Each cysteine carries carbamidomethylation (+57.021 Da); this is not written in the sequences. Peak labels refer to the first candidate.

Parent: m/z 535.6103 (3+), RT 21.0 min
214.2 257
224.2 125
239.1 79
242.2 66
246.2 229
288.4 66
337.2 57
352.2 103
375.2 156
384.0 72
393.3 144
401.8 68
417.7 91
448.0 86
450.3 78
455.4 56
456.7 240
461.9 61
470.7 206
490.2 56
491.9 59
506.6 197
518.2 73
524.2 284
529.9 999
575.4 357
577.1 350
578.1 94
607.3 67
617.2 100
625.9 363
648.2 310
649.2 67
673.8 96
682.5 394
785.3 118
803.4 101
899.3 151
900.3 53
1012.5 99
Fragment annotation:
  529.9 precursor-H2O 3+
  682.5 y12 2+
  625.9 y11 2+
  575.4 y10 2+
  577.1 y5
  648.2 y6
  214.2 a2
  246.2 y2
  470.7 b8-H2O 2+ or b8-NH3 2+
  506.6 y9 2+
  375.2 y3
  899.3 y8
  393.3 y7 2+
  224.2 b2-H2O
  785.3 y7
  803.4 b7-NH3
  1012.5 y9
  673.8 y12-NH3 2+ or y12-H2O 2+
  578.1 y5 isotope
  417.7 y11 3+
  450.3 y8 2+
  401.8 b7-H2O 2+
  649.2 y6 isotope
  242.2 b2
  337.2 b3-H2O
  455.4 y12 3+
  490.2 y4
  900.3 y8 isotope
Proposed peptide: QIITHLNHASDEAR (secure)
PTMs: none | Elemental formula: C67H109N23O23 | Theoretical neutral mass: 1603.8067 Da | Mass error: +1.5 ppm | Explained intensity: 81% | Backbone bonds with an ion: 11 of 13 | Protein match: Uncharacterized methyltransferase YcgJ (ycgJ, O31474) | Observed mass: 1603.809 Da | Order not fixed by the main ion series: Q1-I2, A13-R14

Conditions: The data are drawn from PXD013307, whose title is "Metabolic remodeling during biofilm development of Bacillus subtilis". Sample origin: Bacillus subtilis subsp. subtilis NCIB 3610 = ATCC 6051 = DSM 10. The sample: strain: NCIB 3610; material: pellicle biofilm cells; time: 32 h. Cleavage enzyme: trypsin. Which fragmentation method? HCD. MS2 resolution: low (0.5 m/z tolerance).